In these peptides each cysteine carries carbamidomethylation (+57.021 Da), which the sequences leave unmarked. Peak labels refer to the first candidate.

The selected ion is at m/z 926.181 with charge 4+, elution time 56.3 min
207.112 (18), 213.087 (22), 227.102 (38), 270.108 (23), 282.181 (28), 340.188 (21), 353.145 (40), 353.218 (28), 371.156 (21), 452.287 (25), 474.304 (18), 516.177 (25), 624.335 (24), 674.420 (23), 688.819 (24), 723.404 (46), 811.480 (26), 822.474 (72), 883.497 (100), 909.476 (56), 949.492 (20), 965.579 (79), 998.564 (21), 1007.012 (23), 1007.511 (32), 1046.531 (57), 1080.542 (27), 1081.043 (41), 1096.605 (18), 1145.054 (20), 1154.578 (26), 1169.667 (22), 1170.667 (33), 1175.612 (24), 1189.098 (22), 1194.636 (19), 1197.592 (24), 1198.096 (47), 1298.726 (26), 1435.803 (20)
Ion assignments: b4 = 516.177, y9 = 965.579, y10 = 1096.605, y13 = 1435.803
Proposed sequence: CPEEIGAGDQGHMFGYATDETPELMPLSHVLATK
Chance of being right: 60%
Neutral mass: 3700.695 Da
Likely also present: APIAVGDVVPDGTISFFDENDQLQTASVHSLAAGKK/4 at m/z 925.22, with b3 = 282.181, b4 = 353.218, b5 = 452.287, y5 = 474.304, b7 = 624.335, y7 = 674.420, b8 = 723.404, y8 = 811.480, b9 = 822.474, y12 = 1169.667

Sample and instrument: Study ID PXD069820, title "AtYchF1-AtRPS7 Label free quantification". Sample species: Arabidopsis thaliana. The proteins underwent trypsin digestion. Acquisition details: instrument Orbitrap Fusion Lumos, fragmentation HCD.